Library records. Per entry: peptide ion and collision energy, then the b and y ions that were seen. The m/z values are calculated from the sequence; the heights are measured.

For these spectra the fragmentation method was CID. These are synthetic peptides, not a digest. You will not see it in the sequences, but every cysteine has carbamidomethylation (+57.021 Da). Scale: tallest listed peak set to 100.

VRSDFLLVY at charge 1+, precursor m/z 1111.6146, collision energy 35
343.209	2	b3
458.236	49	b4
605.304	9	b5
654.386	4	y5
718.388	9	b6
769.413	3	y6
831.472	45	b7
930.541	100	b8
1012.546	2	y8

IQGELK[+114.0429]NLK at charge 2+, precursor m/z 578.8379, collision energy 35
242.150	22	b2
260.197	1	y2
299.171	3	b3
374.240	10	y3
428.214	5	b4
458.267	4	y7 2+
505.785	2	b8 2+
522.296	27	y8 2+
541.298	4	b5
616.378	12	y4
729.462	15	y5
783.436	8	b6
858.504	6	y6
897.479	4	b7
915.526	100	y7
1010.563	6	b8
1043.584	2	y8

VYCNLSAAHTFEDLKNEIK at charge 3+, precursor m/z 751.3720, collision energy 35
260.197	3	y2
263.139	4	b2
372.734	1	y6 2+
423.170	5	b3
503.282	2	y4
537.213	2	b4
618.827	3	y10 2+
631.377	2	y5
632.793	4	b11 2+
650.297	5	b5
687.357	6	y11 2+
697.314	1	b12 2+
722.875	10	y12 2+
737.329	2	b6
744.461	2	y6
758.394	1	y13 2+
801.910	48	y14 2+
858.452	16	y15 2+
859.488	7	y7
875.417	2	b15 2+
915.473	39	y16 2+
932.438	1	b16 2+
988.531	7	y8
995.489	100	y17 2+
996.960	54	b17 2+
1053.502	3	b18 2+
1077.020	9	y18 2+
1135.599	1	y9

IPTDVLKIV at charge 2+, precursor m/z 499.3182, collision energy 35
211.144	7	b2
231.170	13	y2
286.213	2	y5 2+
312.192	2	b3
359.265	5	y3
384.237	13	b7 2+
394.250	10	y7 2+
427.219	24	b4
440.779	43	b8 2+
442.776	100	y8 2+
472.349	10	y4
526.287	7	b5
571.418	6	y5
639.371	13	b6
686.445	5	y6
767.466	33	b7
787.492	21	y7
880.550	8	b8
884.545	10	y8

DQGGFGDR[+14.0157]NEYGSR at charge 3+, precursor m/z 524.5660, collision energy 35
244.093	14	b2
301.114	2	b3
319.172	3	y3
448.223	2	y7 2+
481.210	1	b9 2+
482.236	5	y4
505.204	4	b5
505.736	2	y8 2+
534.247	19	y9 2+
545.731	3	b10 2+
607.781	11	y10 2+
611.278	1	y5
636.292	16	y11 2+
655.773	3	b12 2+
664.803	100	y12 2+
699.289	1	b13 2+

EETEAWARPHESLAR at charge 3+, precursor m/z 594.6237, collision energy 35
259.092	3	b2
405.217	8	y7 2+
446.272	6	y4
483.267	25	y8 2+
489.183	1	b4
518.786	72	y9 2+
560.220	1	b5
575.315	6	y5
611.826	100	y10 2+
647.344	76	y11 2+
712.374	31	y6
762.389	72	y13 2+
804.376	1	b14 2+
809.426	13	y7
826.911	3	y14 2+